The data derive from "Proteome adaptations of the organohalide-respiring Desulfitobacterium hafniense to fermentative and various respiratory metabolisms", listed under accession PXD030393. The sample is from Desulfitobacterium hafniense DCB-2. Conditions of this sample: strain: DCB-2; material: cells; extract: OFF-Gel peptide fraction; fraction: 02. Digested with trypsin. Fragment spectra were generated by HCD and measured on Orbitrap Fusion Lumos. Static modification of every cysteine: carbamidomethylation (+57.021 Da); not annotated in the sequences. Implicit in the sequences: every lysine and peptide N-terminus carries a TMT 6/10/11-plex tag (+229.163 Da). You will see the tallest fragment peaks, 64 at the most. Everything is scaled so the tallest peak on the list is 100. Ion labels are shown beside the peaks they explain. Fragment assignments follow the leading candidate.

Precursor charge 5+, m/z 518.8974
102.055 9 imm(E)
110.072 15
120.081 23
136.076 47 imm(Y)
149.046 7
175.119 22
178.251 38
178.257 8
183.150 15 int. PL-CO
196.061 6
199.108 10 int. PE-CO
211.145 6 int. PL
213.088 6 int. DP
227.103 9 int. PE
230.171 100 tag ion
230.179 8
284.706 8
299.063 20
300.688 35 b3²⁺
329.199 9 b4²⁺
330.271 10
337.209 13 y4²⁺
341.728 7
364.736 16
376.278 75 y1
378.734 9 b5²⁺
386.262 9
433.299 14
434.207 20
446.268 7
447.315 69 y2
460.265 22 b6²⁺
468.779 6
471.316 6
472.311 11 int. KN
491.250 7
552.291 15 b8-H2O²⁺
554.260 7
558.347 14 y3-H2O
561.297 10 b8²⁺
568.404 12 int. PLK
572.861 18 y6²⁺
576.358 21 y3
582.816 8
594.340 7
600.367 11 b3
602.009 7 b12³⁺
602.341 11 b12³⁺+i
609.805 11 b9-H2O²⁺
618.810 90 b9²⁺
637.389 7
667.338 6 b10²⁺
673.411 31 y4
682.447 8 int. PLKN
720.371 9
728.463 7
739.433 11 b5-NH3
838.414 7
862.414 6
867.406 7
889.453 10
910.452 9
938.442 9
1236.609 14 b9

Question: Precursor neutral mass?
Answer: First m/z − 1.00728, then × 5: 2589.451 Da.

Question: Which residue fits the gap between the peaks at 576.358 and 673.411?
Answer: The spacing of 97.053 matches proline (P), whose residue mass is 97.053.

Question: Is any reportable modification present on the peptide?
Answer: Modifications to report: none.

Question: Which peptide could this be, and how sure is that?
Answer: RVDGVYDSDPLKNPEAK - 0.99